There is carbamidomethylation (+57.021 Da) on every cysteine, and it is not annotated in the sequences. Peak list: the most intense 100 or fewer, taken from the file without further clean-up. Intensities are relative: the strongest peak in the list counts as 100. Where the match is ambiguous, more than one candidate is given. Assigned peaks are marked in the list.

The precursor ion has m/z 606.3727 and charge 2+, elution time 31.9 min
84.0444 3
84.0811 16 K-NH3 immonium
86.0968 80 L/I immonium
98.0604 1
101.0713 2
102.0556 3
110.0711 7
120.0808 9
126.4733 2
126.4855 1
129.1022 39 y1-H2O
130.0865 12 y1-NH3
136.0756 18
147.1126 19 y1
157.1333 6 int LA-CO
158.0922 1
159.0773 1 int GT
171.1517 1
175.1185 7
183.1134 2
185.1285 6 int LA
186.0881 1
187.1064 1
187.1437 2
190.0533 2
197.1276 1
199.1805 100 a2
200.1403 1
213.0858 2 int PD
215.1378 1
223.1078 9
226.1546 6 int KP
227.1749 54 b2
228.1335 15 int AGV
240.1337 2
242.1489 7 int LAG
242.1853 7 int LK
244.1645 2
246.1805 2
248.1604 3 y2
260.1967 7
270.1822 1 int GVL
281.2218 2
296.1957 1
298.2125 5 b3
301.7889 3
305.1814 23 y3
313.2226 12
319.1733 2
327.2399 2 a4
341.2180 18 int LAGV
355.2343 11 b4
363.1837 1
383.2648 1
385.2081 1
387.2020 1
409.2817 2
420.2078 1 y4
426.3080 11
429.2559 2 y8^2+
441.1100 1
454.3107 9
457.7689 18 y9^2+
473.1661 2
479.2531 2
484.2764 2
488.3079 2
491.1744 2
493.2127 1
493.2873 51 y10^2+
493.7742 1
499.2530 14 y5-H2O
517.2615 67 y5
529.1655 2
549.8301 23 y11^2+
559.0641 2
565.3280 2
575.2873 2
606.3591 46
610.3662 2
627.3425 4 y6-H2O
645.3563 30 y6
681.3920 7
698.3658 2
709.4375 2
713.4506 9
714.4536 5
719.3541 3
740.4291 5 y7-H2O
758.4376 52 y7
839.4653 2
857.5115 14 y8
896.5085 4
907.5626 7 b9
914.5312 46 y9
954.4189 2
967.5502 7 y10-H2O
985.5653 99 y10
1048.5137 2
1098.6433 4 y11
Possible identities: {"LLAGVLKPDGTK": "99%"}
Modified residues: none | Precursor mass error: +1.9 ppm | Matched intensity: 78% | From protein: ABC transporter domain-containing protein (SMACR_02792, A0A8S8ZVH1) | Precursor neutral mass: 1210.731 Da

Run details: The sample analysed here came from Sordaria macrospora. Recorded for this sample: strain: R19027 (wild type); genotype: wild type; genome: PRJNA391581; material: mycelium; time: 7 days; medium: BMM liquid medium; method: trypsin digestion, pH 8. Enzyme used for proteolysis: trypsin.